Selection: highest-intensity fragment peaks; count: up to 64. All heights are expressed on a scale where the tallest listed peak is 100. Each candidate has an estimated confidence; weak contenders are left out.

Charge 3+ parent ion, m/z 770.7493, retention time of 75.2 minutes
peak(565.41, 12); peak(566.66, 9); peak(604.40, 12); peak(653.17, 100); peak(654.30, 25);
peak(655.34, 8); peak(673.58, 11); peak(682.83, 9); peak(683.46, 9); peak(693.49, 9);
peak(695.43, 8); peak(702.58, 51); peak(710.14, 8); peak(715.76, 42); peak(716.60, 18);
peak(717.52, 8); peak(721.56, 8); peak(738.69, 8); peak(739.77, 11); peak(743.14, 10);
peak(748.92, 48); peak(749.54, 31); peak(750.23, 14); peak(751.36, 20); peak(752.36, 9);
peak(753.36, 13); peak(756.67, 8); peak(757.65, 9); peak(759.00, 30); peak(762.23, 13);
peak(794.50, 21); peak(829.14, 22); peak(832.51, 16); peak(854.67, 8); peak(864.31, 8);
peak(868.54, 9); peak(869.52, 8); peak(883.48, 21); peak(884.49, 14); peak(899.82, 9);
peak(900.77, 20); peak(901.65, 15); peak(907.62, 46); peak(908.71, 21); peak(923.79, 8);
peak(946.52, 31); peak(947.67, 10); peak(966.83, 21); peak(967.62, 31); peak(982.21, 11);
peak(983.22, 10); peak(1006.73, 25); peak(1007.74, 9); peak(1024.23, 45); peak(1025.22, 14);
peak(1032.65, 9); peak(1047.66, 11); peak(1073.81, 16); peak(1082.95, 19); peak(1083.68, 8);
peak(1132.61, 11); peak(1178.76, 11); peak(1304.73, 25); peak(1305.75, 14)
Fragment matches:
* 604.40 = y6
* 832.51 = y8
* 946.52 = y9
* 1132.61 = y10
* 1304.73 = y12
* 653.17 = y12^2
* 702.58 = y13^2
* 759.00 = y14^2
* 864.31 = y16^2
* 899.82 = y17^2
* 794.50 = b8
* 907.62 = b9
* 1006.73 = b10
* 1178.76 = b12
* 1082.95 = b21^2
* 1073.81 = b21-H2O^2
* 908.71 = b9 iso1
* 947.67 = y9 iso1
* 1007.74 = b10 iso1
* 1305.75 = y12 iso1
Best hit: AAELKAPIIVN[Deamidated]GWNDLSADAIK
Confidence: 95%
Mods: deamidation on N11
Theoretical neutral mass: 2309.2267 Da
Precursor error: -0.3 ppm
Intensity explained: 42%
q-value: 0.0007
Protein match: Cell wall binding protein cwp2 (cwp2, Q183M5)
Measured neutral mass: 2309.226 Da
Order not shown by the fragments: A1-K5, P7-I8, N11-G12, D15-L16, S17-I21

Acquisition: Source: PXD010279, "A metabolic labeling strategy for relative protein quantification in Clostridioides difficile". Organism of origin: Clostridioides difficile 630. Cytosolic protein from sonicated cells, 14N sample mixed 1:1 with 15N heavy standard, SDS-PAGE with 10 gel slices, in-gel trypsin digestion, iRT peptides; nanoLC C18 80 min gradient, LTQ Orbitrap Velos Pro, top-20 DDA. Conditions of this sample: strain: 630Δerm; material: cells; extract: cytosolic protein fraction; medium: brain heart infusion (BHI) complex medium; time: late exponential phase; internal standard: 15N-labelled cells grown on 15N-CDCM. Protein digestion was performed with trypsin. Instrument: LTQ Orbitrap Velos, CID. Expect fragment mass errors of up to 0.5 m/z.